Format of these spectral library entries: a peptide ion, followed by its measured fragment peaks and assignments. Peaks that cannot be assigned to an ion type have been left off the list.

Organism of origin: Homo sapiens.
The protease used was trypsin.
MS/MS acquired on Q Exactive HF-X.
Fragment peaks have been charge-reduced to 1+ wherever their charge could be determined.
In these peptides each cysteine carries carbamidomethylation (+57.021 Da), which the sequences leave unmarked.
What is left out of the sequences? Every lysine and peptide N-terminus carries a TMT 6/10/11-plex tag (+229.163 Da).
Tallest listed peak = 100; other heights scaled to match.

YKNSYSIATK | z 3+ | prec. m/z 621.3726
230.171,100 "whole tag"
1201.665,36 "b6"
1086.637,25 "a5"
548.362,24 "y3"
376.277,23 "y1"
1114.632,16 "b5"
477.325,15 "y2"
923.573,14 "a4"
748.479,13 "y5"
951.569,13 "b4"
1385.790,9 "b8"
864.537,8 "b3"
1183.653,7 "b6-H2O"
661.446,6 "y4"
393.233,4 "b1"
1112.618,4 "y8"
836.542,3 "a3"
136.076,3 "imm. Y"
722.499,3 "a2"
Confidence: 0.99

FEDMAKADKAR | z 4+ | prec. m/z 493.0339
230.171,100 "whole tag"
175.119,88 "y1"
621.310,81 "b3"
603.416,73 "y3"
1348.817,65 "y8"
120.081,64 "imm. F"
102.055,24 "imm. E"
506.282,17 "b2"
158.093,17 "y1-NH3"
377.240,17 "b1"
1180.647,16 "b6"
752.351,14 "b4"
104.053,13 "imm. M"
112.087,9 "imm. R-NH3"
1463.843,7 "y9"
1200.749,7 "y7-NH3"
586.386,6 "y3-NH3"
349.245,6 "a1"
Confidence: 0.99

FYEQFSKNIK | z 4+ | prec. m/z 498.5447
230.171,100 "whole tag"
120.081,79 "imm. F"
376.276,72 "y1"
540.303,64 "b2"
377.239,62 "b1"
1047.695,61 "y5"
669.346,46 "b3"
1194.764,37 "y6"
136.076,25 "imm. Y"
797.405,25 "b4"
960.663,24 "y4"
102.055,23 "imm. E"
512.308,23 "a2"
349.244,19 "a1"
101.071,15 "imm. Q"
641.351,14 "a3"
603.405,13 "y3"
489.361,11 "y2"
427.288,9 "int. SK-H2O"
445.298,8 "int. SK"
1030.669,7 "y5-NH3"
1305.797,6 "y7-NH3"
769.410,6 "a4"
559.342,6 "int. SKN"
1502.807,5 "b8"
586.377,4 "y3-NH3"
1177.737,4 "y6-NH3"
1322.821,3 "y7"
Confidence: 0.99